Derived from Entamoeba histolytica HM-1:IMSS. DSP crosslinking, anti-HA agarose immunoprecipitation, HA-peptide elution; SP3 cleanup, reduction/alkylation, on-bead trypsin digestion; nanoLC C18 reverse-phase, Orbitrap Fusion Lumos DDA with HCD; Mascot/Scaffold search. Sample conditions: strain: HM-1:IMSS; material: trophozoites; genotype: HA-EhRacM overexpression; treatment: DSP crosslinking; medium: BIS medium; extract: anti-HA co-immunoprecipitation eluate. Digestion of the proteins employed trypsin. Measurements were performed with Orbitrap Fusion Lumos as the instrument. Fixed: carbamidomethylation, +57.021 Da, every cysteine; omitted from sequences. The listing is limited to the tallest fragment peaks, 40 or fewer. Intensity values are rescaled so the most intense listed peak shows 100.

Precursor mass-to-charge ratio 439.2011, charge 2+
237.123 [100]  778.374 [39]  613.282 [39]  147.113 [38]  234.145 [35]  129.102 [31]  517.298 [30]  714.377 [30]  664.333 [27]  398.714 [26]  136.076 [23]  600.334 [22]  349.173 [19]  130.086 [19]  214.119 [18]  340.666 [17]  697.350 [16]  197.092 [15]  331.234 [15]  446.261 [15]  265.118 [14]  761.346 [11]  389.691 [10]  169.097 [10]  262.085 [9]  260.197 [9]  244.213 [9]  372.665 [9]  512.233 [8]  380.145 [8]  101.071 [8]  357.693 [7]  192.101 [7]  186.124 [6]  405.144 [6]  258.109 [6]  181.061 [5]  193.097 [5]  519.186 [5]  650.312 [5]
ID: TYTYDSK
Est. probability: 99%
Mods: none
Chemical formula: C39H56N8O15
Intensity explained: 46%
Backbone bonds with an ion: 5 of 6
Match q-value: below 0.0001
Observed mass: 876.388 Da
What each peak is: y1 (147.113), y2 (234.145), y3 (349.173), y4 (512.233), y5 (613.282), b2 (265.118), y1-H2O (129.102), y1-NH3 (130.086), a2 (237.123), internal TYD (380.145), imm Y (136.076)
Probable second peptide in the scan: VNM[Oxidation]ADALK (2+, m/z 439.23): b2 (214.119), y2 (260.197), y3 (331.234), y4 (446.261), y5 (517.298), y6 (664.333), y7 (778.374)